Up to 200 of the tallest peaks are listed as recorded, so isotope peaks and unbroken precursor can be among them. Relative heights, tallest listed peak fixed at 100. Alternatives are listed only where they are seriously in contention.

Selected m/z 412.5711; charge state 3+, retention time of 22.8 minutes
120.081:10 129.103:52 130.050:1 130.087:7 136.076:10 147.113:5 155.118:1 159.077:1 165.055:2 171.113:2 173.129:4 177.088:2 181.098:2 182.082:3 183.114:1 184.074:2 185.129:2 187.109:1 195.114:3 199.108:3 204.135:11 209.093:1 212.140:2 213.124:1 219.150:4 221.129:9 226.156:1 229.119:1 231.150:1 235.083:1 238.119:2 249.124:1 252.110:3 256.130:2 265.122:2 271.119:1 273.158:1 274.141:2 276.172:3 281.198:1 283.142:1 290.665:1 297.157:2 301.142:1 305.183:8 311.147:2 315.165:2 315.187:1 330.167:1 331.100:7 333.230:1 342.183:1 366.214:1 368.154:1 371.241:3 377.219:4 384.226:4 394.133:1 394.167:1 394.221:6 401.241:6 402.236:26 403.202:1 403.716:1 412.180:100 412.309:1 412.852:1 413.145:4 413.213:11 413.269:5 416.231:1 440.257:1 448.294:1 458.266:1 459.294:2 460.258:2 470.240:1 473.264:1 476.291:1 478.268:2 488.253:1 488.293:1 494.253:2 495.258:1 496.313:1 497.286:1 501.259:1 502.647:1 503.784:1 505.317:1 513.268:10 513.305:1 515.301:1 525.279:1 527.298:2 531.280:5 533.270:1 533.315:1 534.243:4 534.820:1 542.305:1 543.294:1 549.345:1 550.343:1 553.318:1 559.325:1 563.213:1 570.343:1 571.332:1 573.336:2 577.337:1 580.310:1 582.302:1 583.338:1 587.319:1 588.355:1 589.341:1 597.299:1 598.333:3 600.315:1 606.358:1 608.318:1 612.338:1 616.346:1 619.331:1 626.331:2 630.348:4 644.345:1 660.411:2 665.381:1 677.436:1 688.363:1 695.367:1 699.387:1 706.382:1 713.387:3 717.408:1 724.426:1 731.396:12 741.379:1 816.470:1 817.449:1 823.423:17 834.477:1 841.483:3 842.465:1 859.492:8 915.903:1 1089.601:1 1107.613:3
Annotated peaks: y1 +K at 147.113, y2 +G at 204.135, y3 +T at 305.183, y4 +P at 402.236, y5 +E at 531.280, y6 +V at 630.348, y7 +T at 731.396, y8 +K at 859.492, y9^2 +F at 503.784, y10 +T at 1107.613, b3 +KTF at 377.219, b4 +K at 505.317, b5 +T at 606.358, b7 +VE at 834.477, b10 +PTG at 1089.601, y1-18 at 129.103, y1-17 at 130.087, y2-17 at 187.109, y4-18 at 384.226, y5-18 at 513.268, y6-18 at 612.338, y7-18 at 713.387, y8-18 at 841.483, y8-17 at 842.465, b2-18 at 212.140, b2-17 at 213.124, b4-17 at 488.293, b5-18 at 588.355, b5-17 at 589.341, b7-18 at 816.470, b7-17 at 817.449, internal PTG-18 at 238.119, internal PTG at 256.130, internal TVE at 330.167, internal KTVE at 458.266, internal FKTV at 476.291, internal TFKT at 478.268, F immonium at 120.081
First choice: KTFKTVEPTGK
Conf.: confident, 99%
Competing matches: nothing close
Molecular formula: C56H94N14O17
Calculated mass: 1234.6921 Da
Intensity explained: 39%
Bond coverage: 10 of 10
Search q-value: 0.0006
Protein: RNA-binding protein RO60 (RO60, P10155)
Protein's organism: Homo sapiens
Residues whose order the peaks leave open: none

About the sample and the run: Taxonomy: Homo sapiens. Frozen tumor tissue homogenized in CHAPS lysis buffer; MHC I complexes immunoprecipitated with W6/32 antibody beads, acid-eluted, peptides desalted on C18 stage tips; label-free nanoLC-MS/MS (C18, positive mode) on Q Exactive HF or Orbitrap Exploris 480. Experimental condition: material: lung tumor tissue; clinical group: non-small cell lung carcinoma; extract: MHC class I immunoprecipitation (W6/32), eluted peptides. The spectra come from peptides that were not subjected to protease digestion.